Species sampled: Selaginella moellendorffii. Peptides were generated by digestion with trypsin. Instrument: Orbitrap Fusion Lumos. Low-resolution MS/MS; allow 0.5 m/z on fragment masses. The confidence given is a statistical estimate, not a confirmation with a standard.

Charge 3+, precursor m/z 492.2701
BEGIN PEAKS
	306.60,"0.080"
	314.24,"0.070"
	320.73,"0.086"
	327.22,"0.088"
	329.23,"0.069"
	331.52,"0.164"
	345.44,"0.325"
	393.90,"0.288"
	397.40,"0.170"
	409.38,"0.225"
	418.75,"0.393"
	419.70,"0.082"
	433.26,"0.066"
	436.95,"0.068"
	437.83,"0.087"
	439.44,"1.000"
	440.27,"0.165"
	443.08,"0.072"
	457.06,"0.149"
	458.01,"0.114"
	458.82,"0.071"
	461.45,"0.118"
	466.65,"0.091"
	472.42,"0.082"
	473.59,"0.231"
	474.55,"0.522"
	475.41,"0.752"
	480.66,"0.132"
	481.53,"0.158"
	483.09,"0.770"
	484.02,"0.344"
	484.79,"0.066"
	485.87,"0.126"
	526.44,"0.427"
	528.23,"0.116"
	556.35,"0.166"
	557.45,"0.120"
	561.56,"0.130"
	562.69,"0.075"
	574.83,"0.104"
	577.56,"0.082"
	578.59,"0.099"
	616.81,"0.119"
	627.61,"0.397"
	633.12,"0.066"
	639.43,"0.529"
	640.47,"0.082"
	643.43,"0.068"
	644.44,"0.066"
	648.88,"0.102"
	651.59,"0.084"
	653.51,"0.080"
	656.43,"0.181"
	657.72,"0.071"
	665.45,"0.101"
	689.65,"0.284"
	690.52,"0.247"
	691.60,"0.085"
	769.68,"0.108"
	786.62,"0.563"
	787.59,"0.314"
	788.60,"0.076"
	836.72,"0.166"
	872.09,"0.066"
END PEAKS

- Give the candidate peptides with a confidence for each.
    KVVYAQFLESYK, 99%

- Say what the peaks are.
  b8^2+ 475.41; y6 786.62; y5 639.43; y4 526.44; b7^2+ 418.75; b6^2+ 345.44; y6 isotope 787.59; y6^2+ 393.90; b6 689.65; y3 397.40; b7 836.72; b5 561.56; b4-H2O 472.42; y5 isotope 640.47